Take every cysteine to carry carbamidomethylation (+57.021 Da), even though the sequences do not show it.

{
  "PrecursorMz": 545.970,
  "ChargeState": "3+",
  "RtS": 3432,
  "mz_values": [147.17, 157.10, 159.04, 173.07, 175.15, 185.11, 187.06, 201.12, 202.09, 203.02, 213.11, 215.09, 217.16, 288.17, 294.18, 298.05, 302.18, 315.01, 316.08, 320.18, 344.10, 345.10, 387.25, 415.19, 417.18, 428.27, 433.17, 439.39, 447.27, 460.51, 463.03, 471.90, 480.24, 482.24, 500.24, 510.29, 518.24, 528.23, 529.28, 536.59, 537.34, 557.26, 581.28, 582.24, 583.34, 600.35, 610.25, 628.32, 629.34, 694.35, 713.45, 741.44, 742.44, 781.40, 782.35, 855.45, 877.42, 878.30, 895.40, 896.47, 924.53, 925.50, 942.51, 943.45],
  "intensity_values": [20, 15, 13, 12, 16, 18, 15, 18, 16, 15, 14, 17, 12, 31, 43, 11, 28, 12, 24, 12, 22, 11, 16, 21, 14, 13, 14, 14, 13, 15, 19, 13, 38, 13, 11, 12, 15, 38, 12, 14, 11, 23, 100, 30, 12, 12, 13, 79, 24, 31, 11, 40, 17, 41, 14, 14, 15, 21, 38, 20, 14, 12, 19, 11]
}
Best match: KLSVEALNSLTGEFK
ID confidence: very strong, 99%
Elemental formula: C73H122N18O24
Explained intensity: 52%
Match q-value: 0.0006
Protein's organism: Homo sapiens
Termini: one end was not made by the enzyme
Interpreted peaks:
* 147.17 = y1
* 294.18 = y2
* 428.27 = b4 or b8++
* 471.90 = b9++
* 480.24 = y4
* 528.23 = b10++
* 557.26 = b5
* 581.28 = y5
* 582.24 = y5 isotope
* 600.35 = a6
* 628.32 = b6
* 629.34 = b6 isotope
* 694.35 = y6
* 741.44 = b7
* 742.44 = b7 isotope
* 781.40 = y7
* 782.35 = y7 isotope
* 855.45 = b8
* 895.40 = y8
* 896.47 = y8 isotope
* 924.53 = b9-H2O
* 942.51 = b9
* 943.45 = b9 isotope

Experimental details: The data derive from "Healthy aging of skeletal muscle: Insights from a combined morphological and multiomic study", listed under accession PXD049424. Taxon: Homo sapiens. Recorded for this sample: material: skeletal muscle biopsy; clinical group: healthy (no neuromuscular disorder); extract: whole tissue protein lysate, tryptic digest. The enzyme used for digestion was trypsin. Which instrument and fragmentation? Orbitrap Fusion Lumos and HCD. Expect fragment mass errors of up to 0.5 m/z.